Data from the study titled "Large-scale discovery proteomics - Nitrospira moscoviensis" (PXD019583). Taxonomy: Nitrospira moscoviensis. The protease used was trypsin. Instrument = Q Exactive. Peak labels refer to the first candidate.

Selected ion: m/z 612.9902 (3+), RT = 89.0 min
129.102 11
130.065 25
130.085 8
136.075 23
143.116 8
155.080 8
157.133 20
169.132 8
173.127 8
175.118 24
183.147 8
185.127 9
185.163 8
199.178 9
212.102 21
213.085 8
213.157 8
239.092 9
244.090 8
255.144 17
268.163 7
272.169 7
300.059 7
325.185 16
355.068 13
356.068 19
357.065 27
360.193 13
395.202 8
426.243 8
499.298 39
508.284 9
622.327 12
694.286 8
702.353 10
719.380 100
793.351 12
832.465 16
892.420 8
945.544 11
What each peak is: [(719.380, "y6"), (175.118, "y1"), (136.075, "immonium Y"), (212.102, "internal PN"), (157.133, "a2"), (832.465, "y7"), (325.185, "internal IPN"), (360.193, "y6++"), (793.351, "b7"), (622.327, "y5"), (945.544, "y8"), (702.353, "y6-NH3"), (508.284, "y4"), (185.127, "b2"), (892.420, "b8"), (694.286, "b6"), (213.157, "internal VI"), (185.163, "internal VI-CO"), (395.202, "y3")]
Putative peptide: LAC(cam)EGYVVIIPNLYGR, 99%
Precursor error: -6.3 ppm | Bond coverage: 10 of 15 | Organism: Nitrospira moscoviensis